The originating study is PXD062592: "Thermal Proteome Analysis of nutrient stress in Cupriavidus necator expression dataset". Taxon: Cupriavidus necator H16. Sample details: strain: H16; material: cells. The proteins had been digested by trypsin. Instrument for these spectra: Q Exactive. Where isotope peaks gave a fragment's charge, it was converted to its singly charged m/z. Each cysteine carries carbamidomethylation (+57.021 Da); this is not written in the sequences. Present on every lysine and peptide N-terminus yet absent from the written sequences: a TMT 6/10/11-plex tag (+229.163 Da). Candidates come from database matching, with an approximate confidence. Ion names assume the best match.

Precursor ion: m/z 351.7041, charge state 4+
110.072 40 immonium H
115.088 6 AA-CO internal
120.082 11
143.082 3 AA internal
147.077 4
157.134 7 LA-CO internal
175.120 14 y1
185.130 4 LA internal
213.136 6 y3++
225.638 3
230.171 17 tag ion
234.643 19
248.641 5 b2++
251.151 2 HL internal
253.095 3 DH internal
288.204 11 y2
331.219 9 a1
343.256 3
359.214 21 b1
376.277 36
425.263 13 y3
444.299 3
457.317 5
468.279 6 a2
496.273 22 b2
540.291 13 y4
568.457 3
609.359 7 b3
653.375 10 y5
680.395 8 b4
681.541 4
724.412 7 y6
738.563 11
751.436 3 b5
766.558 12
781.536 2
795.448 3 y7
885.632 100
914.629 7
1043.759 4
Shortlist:
  EHLAALDHLR [almost certain]
Modified residues: only the fixed ones
Monoisotopic mass: 1402.7884 Da
Precursor error: -0.8 ppm
Share of listed intensity explained: 51%
Backbone bonds with an ion: 9 of 9
Organism: Cupriavidus necator
Measured neutral mass: 1402.787 Da
Stretches of unproven order: none